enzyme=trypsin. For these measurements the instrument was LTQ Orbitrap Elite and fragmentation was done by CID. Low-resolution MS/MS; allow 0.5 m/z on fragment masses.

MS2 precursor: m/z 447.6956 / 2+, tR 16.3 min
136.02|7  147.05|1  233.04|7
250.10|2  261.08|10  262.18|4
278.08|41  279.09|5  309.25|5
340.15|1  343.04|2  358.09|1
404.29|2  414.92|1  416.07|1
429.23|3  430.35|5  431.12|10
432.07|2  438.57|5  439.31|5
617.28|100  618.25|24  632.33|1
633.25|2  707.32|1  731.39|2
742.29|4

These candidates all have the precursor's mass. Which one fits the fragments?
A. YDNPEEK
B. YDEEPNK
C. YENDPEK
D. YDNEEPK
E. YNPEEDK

E, i.e. YNPEEDK. Matches (b and y ions) = 3 for A, 5 for B, 2 for C, 3 for D and 8 for E.

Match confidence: 99%
Peak assignments: y2 = 262.18, y5 = 617.28, y5++ = 309.25, b2 = 278.08, b5 = 633.25, b2-NH3 = 261.08, a2 = 250.10, y5 iso1 = 618.25